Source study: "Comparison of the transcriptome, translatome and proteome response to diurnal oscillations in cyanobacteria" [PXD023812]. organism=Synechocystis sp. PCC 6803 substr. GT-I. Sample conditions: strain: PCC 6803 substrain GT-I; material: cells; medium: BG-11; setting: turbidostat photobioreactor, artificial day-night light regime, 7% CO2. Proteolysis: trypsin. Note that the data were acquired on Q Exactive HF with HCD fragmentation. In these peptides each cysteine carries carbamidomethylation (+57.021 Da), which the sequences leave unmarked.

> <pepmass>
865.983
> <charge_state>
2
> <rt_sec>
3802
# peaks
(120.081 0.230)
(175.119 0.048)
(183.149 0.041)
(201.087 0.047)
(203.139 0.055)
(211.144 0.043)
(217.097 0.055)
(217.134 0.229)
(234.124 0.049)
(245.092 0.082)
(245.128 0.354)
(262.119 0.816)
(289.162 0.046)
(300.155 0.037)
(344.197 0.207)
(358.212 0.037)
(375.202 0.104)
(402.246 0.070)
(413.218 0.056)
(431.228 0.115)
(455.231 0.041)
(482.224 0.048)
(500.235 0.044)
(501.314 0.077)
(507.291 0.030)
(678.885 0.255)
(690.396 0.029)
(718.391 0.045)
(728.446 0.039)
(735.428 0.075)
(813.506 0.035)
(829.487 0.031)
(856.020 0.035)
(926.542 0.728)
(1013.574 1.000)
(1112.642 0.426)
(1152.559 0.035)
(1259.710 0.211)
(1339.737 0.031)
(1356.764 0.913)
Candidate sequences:
- FNLPFVSPTNIVLNR: 99%
Modifications: none
Elemental formula: C81H127N21O21
Monoisotopic mass: 1729.9515 Da
Bonds covered: 12 of 14
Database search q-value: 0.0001
Taxon: Synechocystis sp.
Precursor neutral mass: 1729.951 Da
Order not fixed by the main ion series: F1-N2, N10-I11
Peak identities:
175.119,y1
289.162,y2
402.246,y3
501.314,y4
728.446,y6
829.487,y7
926.542,y8
1013.574,y9
507.291,y9²⁺
1112.642,y10
1259.710,y11
1356.764,y12
678.885,y12²⁺
735.428,y13²⁺
262.119,b2
375.202,b3
718.391,b6
1339.737,y12-NH3
245.092,b2-NH3
455.231,b4-NH3
234.124,a2
690.396,a6
183.149,LP-CO internal
211.144,LP internal
217.134,PF-CO internal
245.128,PF internal
344.197,PFV internal
358.212,LPF internal
431.228,PFVS internal
120.081,imm F